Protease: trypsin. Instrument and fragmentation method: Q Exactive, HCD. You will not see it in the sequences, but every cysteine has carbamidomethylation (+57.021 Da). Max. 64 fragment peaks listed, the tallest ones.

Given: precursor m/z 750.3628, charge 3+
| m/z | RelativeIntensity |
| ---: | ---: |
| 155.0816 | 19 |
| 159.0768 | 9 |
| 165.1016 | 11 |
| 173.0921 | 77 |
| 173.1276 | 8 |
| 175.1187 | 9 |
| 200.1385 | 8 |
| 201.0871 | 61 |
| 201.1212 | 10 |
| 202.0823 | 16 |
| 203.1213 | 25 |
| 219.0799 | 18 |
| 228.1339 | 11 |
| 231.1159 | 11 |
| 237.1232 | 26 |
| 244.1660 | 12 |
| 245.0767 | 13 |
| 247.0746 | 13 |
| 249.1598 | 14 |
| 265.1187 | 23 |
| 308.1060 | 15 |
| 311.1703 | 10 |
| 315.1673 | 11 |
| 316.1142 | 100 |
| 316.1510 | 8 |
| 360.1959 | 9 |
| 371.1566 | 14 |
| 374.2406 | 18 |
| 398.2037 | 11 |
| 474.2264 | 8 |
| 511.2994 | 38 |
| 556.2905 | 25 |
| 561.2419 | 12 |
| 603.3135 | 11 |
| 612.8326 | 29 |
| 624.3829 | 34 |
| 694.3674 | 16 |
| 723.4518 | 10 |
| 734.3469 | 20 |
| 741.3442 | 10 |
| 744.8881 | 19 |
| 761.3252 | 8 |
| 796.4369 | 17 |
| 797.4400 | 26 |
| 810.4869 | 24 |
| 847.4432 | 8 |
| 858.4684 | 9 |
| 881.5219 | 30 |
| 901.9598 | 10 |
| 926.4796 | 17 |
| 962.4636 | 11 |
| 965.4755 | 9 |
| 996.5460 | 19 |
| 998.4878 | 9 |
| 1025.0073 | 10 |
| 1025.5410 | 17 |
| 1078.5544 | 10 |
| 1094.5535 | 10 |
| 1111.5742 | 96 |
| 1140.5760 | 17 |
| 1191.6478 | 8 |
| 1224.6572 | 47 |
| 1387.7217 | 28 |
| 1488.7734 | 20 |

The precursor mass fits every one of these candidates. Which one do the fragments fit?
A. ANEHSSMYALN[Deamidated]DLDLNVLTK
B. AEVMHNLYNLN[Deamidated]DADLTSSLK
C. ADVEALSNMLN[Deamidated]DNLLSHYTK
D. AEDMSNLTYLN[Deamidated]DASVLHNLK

Answer: D
Counting the matched b and y ions gives 0 for A, 2 for B, 0 for C and 19 for D.

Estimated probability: 0.99
Annotation:
- 159.08: int AS
- 173.09: a2+
- 200.14: int NL-CO
- 201.09: b2+
- 202.08: int SN
- 219.08: int MS
- 228.13: int NL
- 237.12: int TY-CO
- 245.08: int ED
- 247.07: int DM
- 265.12: int TY
- 315.17: int SNL
- 316.11: b3+
- 374.24: y3+
- 511.30: y4+
- 556.29: y10++
- 612.83: y11++
- 624.38: y5+
- 694.37: y12++
- 723.45: y6+
- 744.89: y13++
- 810.49: y7+
- 881.52: y8+
- 901.96: y16++
- 996.55: y9+
- 1025.01: y18++
- 1094.55: y10-NH3+
- 1111.57: y10+
- 1224.66: y11+
- 1387.72: y12+
- 1488.77: y13+